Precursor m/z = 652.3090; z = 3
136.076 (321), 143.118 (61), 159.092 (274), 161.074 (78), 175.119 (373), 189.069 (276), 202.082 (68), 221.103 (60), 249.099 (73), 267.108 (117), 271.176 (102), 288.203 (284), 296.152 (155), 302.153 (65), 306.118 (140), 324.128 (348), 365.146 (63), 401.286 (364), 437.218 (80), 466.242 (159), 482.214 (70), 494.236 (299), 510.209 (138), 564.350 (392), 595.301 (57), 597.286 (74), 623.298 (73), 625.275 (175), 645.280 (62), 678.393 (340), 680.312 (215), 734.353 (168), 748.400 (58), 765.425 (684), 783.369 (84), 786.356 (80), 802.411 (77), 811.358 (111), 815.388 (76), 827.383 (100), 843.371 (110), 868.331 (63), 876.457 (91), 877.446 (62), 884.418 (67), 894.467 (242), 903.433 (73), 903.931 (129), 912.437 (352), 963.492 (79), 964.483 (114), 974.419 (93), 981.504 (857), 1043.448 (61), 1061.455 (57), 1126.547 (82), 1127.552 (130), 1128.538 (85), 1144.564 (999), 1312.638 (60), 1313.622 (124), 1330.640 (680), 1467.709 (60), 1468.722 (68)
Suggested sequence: MGLGEHWYSESNYILR
Est. probability: 99%
Mods: none | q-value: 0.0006 | Source protein: Larval serum protein 1 alpha chain (Lsp1alpha, P11995) | Position in protein: 258-273 | Taxon: Drosophila melanogaster | Neutral mass: 1953.905 Da | Peptide ends: one end was not made by the enzyme
Marked peaks:
136.076 321 immonium Y
143.118 61 ?
159.092 274 immonium W
161.074 78 a2
175.119 373 y1
189.069 276 b2
202.082 68 internal SN
221.103 60 ?
249.099 73 internal EH-H2O
267.108 117 internal EH
271.176 102 y2-NH3
288.203 284 y2
296.152 155 ?
302.153 65 b3
306.118 140 internal GEH-H2O
324.128 348 internal GEH
365.146 63 internal SNY
401.286 364 y3
437.218 80 internal LGEH
466.242 159 ?
482.214 70 ?
494.236 299 ?
510.209 138 internal GEHW
564.350 392 y4
595.301 57 ?
597.286 74 ?
623.298 73 ?
625.275 175 b6
645.280 62 ?
678.393 340 y5
680.312 215 ?
734.353 168 y11^2+
748.400 58 y6-NH3
765.425 684 y6
783.369 84 ?
786.356 80 ?
802.411 77 ?
811.358 111 b7
815.388 76 ?
827.383 100 y13^2+
843.371 110 ?
868.331 63 ?
876.457 91 y7-H2O
877.446 62 y7-NH3
884.418 67 ?
894.467 242 y7
903.433 73 y15-H2O^2+
903.931 129 y15-NH3^2+
912.437 352 y15^2+
963.492 79 y8-H2O
964.483 114 ?
974.419 93 b8
981.504 857 y8
1043.448 61 b9-H2O
1061.455 57 b9
1126.547 82 y9-H2O
1127.552 130 ?
1128.538 85 ?
1144.564 999 y9
1312.638 60 y10-H2O
1313.622 124 y10-NH3
1330.640 680 y10
1467.709 60 y11
1468.722 68 y11 isotope

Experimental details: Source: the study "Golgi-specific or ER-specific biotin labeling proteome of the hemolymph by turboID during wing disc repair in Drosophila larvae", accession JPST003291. Species of origin: Drosophila melanogaster. Sample details: material: larval hemolymph; genotype: fat body Mgat2-V5-TurboID (Golgi-targeted); treatment: wing disc ablation. Proteins were cut into peptides with trypsin. Fragmentation: HCD; instrument: Q Exactive.